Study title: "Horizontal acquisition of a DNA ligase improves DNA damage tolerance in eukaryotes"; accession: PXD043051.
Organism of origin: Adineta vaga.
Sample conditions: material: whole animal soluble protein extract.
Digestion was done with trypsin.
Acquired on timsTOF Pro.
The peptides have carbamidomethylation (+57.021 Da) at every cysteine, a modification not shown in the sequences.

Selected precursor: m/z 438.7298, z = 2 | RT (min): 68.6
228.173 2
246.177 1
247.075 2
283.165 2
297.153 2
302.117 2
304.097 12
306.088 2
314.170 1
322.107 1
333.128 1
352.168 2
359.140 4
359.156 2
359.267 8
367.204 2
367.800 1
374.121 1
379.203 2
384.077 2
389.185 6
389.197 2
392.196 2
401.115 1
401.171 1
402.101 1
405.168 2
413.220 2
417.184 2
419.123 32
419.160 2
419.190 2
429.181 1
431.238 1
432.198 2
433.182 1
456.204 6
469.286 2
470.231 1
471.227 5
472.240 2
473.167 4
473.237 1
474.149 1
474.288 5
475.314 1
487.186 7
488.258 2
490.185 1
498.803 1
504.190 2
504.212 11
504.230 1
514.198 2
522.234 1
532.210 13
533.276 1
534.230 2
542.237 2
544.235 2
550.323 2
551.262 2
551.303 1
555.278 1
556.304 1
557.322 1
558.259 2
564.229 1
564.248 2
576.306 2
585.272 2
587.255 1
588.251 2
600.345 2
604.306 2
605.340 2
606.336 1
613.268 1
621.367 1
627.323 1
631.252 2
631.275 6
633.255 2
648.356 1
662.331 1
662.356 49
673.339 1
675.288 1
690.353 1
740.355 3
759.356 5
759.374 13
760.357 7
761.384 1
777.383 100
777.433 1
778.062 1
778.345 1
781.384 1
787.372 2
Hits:
1. VDGMDIVK: 0.50
2. VDGMDLVK: 0.50
The I/L forms fit the peaks equally well.
Measured neutral mass: 875.445 Da
Assigned peaks (best match):
m/z 228.173: y2-H2O
m/z 246.177: y2
m/z 247.075: int MD
m/z 304.097: int DGM
m/z 359.267: y3
m/z 389.197: y7++
m/z 417.184: int GMDI
m/z 419.123: int DGMD
m/z 474.288: y4
m/z 605.340: y5
m/z 613.268: b6-H2O
m/z 631.275: b6
m/z 662.356: y6
m/z 759.374: y7-H2O
m/z 760.357: y7-NH3
m/z 777.383: y7